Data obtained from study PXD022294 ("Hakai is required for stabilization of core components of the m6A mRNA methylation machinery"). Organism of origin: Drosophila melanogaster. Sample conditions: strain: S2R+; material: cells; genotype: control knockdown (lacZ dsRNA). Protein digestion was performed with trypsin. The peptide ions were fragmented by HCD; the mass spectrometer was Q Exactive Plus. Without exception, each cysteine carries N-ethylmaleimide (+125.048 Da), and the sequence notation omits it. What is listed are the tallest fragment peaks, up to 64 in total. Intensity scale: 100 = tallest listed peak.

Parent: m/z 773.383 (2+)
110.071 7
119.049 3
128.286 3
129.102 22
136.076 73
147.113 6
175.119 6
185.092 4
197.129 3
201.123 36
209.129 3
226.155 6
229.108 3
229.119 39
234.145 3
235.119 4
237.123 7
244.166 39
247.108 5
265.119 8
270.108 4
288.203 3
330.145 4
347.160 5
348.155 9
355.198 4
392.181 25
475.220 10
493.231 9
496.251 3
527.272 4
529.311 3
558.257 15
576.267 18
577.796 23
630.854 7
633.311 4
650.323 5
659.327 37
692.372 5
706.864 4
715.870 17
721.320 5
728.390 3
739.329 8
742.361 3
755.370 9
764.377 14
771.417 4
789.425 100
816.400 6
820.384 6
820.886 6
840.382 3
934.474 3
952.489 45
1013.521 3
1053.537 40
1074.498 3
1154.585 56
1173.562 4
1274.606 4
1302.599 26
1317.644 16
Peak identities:
- 147.113: y1 +K
- 244.166: y2 +P
- 529.311: y4 +RE
- 692.372: y5 +Y
- 789.425: y6 +P
- 952.489: y7 +Y
- 1053.537: y8 +T
- 527.272: y8^2
- 1154.585: y9 +T
- 577.796: y9^2
- 1317.644: y10 +Y
- 659.327: y10^2
- 715.870: y11^2 +L
- 229.119: b2 +DL
- 392.181: b3 +Y
- 493.231: b4 +T
- 1173.562: b9
- 1302.599: b10 +E
- 129.102: y1-H2O
- 226.155: y2-H2O
- 355.198: y3-H2O
- 771.417: y6-H2O
- 934.474: y7-H2O
- 650.323: y10-H2O^2
- 706.864: y11-H2O^2
- 475.220: b4-H2O
- 576.267: b5-H2O
- 739.329: b6-H2O
- 201.123: a2
- 1274.606: a10
- 764.377: precursor-H2O^2
- 237.123: int(YT-CO)
- 247.108: int(YT-H2O)
- 265.119: int(YT)
- 136.076: immonium Y
Top candidate: DLYTTYPYREPK (high)
Mods: none
Formula: C72H104N16O22
Calculated monoisotopic mass: 1544.7511 Da
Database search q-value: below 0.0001
Measured neutral mass: 1544.751 Da
Order taken from the database: none